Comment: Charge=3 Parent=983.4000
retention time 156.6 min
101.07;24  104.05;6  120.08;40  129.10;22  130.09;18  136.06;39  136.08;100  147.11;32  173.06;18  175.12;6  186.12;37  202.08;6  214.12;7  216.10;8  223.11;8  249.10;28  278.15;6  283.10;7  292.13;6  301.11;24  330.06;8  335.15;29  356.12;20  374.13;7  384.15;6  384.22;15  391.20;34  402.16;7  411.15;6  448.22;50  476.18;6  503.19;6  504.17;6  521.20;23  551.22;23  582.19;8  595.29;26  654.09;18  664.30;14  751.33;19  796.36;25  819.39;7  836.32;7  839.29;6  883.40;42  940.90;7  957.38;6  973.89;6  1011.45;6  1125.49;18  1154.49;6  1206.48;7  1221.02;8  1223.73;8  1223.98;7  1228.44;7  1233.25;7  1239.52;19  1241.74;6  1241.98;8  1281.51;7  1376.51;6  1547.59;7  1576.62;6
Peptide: DGSNFGGGGSYNDFGNYNNQSSNFGPM[+15.9949]K, 0.99
Modified residues: oxidation on M27; Chemical formula: C124H170N36O47S; Order not shown by the fragments: D1-G2, S3-N4, G6-S10, Y11-D13, F14-Y17, S22-N23, P26-M27
Labelled peaks: Q immonium at 101.07; M immonium at 104.05; F immonium at 120.08; y1-H2O at 129.10; y1-NH3 at 130.09; Y immonium at 136.08; y1 at 147.11; b2 at 173.06; int SN at 202.08; int QS at 216.10; b4-H2O at 356.12; b4 at 374.13; y4-CH4SO at 384.22; y3 at 391.20; y4 at 448.22; b5-H2O at 503.19; b5-NH3 at 504.17; b5 at 521.20; y5 at 595.29; y7 at 796.36; y8-CH4SO at 819.39; b10 at 836.32; y8 at 883.40; y9 at 1011.45; y10 at 1125.49; b13 at 1228.44; y11 at 1239.52

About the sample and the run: Sample origin: Homo sapiens. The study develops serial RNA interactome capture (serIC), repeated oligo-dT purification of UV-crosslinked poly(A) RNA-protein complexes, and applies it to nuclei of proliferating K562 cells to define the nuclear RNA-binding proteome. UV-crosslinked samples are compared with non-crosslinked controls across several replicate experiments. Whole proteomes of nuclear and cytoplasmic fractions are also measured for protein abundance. Ions fragmented via HCD.